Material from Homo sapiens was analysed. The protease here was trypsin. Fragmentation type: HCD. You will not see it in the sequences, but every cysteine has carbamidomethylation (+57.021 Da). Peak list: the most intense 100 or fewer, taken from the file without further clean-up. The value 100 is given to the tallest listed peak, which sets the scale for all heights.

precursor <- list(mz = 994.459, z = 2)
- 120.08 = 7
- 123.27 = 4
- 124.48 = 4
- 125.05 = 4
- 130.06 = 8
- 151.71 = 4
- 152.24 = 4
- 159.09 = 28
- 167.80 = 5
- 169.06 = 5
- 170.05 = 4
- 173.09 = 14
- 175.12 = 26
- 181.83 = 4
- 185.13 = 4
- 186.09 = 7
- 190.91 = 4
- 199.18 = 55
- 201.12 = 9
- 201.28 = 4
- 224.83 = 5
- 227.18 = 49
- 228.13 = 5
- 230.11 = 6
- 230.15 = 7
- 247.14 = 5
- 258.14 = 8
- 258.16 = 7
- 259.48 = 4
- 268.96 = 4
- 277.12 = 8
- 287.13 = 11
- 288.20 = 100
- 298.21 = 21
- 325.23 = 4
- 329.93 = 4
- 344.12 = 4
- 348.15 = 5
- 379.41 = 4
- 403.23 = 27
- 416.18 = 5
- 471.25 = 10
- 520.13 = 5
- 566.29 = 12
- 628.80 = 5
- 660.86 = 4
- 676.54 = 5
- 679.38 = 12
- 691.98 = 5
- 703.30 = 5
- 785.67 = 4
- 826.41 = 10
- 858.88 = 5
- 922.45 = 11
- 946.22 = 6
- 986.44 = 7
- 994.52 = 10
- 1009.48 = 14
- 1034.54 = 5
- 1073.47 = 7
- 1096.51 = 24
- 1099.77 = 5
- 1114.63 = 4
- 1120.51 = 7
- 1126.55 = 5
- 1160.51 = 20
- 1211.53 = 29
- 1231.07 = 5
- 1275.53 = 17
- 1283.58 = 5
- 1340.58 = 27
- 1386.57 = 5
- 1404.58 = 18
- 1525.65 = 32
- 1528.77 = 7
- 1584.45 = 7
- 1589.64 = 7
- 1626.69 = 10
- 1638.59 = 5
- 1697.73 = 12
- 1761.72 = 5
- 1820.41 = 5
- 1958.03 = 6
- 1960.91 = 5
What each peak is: 175.12 y_1, 288.20 y_2, 403.23 y_3, 566.29 y_4, 679.38 y_5, 826.41 y_6, 986.44 y_7, 1073.47 y_8, 1160.51 y_9, 1275.53 y_10, 1404.58 y_11, 1589.64 y_13, 1761.72 y_15, 227.18 b_2, 298.21 b_3, 922.45 y_7-CH4SO, 1009.48 y_8-CH4SO, 1096.51 y_9-CH4SO, 1211.53 y_10-CH4SO, 1340.58 y_11-CH4SO, 1386.57 y_11-H2O, 1525.65 y_13-CH4SO, 1697.73 y_15-CH4SO, 199.18 a_2, 173.09 internal AT, 185.13 internal LA, 186.09 internal GQ, 230.11 internal ATG, 287.13 internal TGQ, 416.18 internal TGQE
Candidates:
1) LLATGQEDSSCM[Oxidation]LYDIR	99%
PTMs: oxidation on M12 | Calculated monoisotopic mass: 1986.9027 Da | Matched intensity: 65% | Bond coverage: 14 of 16 | From protein: WD repeat-containing protein 47 (WDR47, O94967) | Protein positions: 814-830 | Protein's organism: Homo sapiens | Neutral mass: 1986.903 Da | Residues whose order the peaks leave open: G5-Q6